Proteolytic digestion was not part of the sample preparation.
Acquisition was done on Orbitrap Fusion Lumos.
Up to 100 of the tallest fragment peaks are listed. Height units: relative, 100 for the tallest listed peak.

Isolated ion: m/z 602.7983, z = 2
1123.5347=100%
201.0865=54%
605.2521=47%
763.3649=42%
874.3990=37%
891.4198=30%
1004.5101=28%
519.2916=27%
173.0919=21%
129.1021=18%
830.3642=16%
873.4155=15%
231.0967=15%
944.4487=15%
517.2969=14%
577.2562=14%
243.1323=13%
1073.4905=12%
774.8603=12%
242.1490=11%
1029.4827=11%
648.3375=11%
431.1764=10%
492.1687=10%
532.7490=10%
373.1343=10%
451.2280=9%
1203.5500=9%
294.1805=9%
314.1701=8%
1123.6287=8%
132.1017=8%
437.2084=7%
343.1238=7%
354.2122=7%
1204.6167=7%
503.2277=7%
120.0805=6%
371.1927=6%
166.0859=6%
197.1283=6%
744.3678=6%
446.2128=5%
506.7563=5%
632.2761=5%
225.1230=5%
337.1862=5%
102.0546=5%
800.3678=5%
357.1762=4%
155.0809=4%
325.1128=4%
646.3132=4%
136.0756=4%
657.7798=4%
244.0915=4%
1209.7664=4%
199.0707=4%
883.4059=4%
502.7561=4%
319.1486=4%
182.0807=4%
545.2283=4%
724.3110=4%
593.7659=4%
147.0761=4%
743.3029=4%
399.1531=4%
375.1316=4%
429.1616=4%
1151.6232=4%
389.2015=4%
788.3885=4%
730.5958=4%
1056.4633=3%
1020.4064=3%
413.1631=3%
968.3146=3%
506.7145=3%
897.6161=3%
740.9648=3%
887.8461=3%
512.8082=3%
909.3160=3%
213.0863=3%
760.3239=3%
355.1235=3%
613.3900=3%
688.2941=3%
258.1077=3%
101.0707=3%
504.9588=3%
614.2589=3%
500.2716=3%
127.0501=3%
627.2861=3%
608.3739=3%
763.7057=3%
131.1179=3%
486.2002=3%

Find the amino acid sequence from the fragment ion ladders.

Precursor at m/z 602.7983 and 2+, hence neutral mass 1203.582 Da.

y series from the C-terminal end, starting value H2O + H+ (19.018):
y1 132.1017: +113.0839 = L/I
y3 389.2015: +257.0998 = tentatively A + W, or E + Q, order unknown
y4 517.2969: +128.0954 = K
y5 648.3375: +131.0406 = M
y6 763.3649: +115.0274 = D
y7 891.4198: +128.0549 = Q
y8 1004.5101: +113.0903 = L/I
From the last y ion to the whole peptide (MH+): 200.08 = tentatively A + E, or C + P, order unknown

Start at 1.007 (a proton) and follow the b series from the N-terminus:
b2 201.0865: +200.0792 = tentatively A + E, or C + P, order unknown
b3 314.1701: +113.0836 = L/I
b(n) 688.2941: +374.1240 = a gap, left open
b(n) 944.4487: +256.1546 = tentatively K + Q, order unknown
b(n) 1073.4905: +129.0418 = E
Taking water and the last b ion from MH+ leaves 113.09 = L/I

The complement of y 389.2015 lies 128.05 from b 944.4487: Q

What the steps support is (200.0792 Da)LQDMKQEL; they leave the rest open. Any L could be I.

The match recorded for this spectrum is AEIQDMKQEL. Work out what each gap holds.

- AE: calculated 200.080, observed 200.0792
The peptide's calculated mass is 1203.581 Da.

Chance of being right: 0.99
Annotated peaks: 101.0707 is imm. Q, 102.0546 is imm. E, 132.1017 is y1, 173.0919 is a2, 201.0865 is b2, 243.1323 is y2-H2O, 314.1701 is b3, 357.1762 is internal-IQD, 371.1927 is y3-H2O, 375.1316 is internal-QDM, 389.2015 is y3, 437.2084 is y7-H2O++, 446.2128 is y7++, 500.2716 is y4-NH3, 502.7561 is y8++, 503.2277 is internal-QDMK, 517.2969 is y4, 648.3375 is y5, 688.2941 is b6, 763.3649 is y6, 873.4155 is y7-H2O, 874.3990 is y7-NH3, 891.4198 is y7, 944.4487 is b8, 1004.5101 is y8, 1056.4633 is b9-NH3, 1073.4905 is b9